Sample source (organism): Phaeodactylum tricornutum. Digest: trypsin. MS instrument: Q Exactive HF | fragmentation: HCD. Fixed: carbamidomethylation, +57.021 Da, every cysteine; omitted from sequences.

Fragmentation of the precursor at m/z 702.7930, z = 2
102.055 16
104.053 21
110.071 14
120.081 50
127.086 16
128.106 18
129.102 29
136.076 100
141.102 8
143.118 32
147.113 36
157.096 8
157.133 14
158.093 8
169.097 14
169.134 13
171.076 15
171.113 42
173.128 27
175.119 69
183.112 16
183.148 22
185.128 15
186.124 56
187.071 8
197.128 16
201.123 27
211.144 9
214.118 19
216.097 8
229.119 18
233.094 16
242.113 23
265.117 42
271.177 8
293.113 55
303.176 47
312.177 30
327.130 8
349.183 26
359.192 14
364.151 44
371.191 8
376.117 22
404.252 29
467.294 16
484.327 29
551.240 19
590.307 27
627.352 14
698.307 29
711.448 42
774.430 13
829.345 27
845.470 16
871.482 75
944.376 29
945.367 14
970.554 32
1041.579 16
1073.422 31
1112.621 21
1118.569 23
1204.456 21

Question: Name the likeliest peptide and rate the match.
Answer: VTMEDMFSDSSR (prob. 0.99)

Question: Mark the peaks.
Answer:
imm(E): 102.055
imm(M): 104.053
imm(F): 120.081
y1-NH3: 158.093
a2: 173.128
y1: 175.119
b2-H2O: 183.112
b2: 201.123
y3: 349.183
int MED: 376.117
y5: 551.240
y6: 698.307
y7: 829.345
y8: 944.376
y9: 1073.422
y10: 1204.456
Further peaks fit a co-eluting peptide: YEAAVCGGIPVIR, 2+, precursor 702.87. Ions: b2 293.113, b3 364.151, y7 711.448, y8 871.482, y9 970.554, y10 1041.579, y11 1112.621